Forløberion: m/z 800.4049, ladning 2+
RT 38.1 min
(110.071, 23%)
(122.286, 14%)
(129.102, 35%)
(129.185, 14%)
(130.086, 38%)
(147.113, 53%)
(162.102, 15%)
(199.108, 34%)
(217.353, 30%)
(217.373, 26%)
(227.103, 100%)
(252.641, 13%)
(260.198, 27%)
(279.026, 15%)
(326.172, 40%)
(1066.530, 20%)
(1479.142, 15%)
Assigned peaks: 147.113 y1+, 260.198 y2+, 1066.530 y9+, 227.103 b2+, 326.172 b3+, 129.102 y1-H2O+, 130.086 y1-NH3+, 199.108 a2+, 110.071 H immonium
Top hit: PEVAHTEYGNEILK
P(correct): 90%
Close rivals: -
Modifications: none | Chemical formula: C71H110N18O24 | Error: +0.8 ppm | Explained intensity: 72% | From protein: GMP synthase [glutamine-hydrolyzing] subunit A (guaAA, Q58970) | Taxon: Methanocaldococcus jannaschii

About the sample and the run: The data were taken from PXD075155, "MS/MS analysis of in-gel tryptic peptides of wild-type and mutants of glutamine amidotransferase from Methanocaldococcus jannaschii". The sample material stems from Methanocaldococcus jannaschii. Purified protein run on 12% SDS-PAGE, band cut out, reduced with DTT, in-gel trypsin digestion, C18 desalting; nanoLC (PepMap C18, 25 cm) Q Exactive HF, positive mode, data-dependent top-15 HCD MS/MS. The sample: material: purified recombinant glutamine amidotransferase, in-gel tryptic peptides; genotype: D110N substitution. The protease used was trypsin. For these measurements the instrument was Q Exactive HF.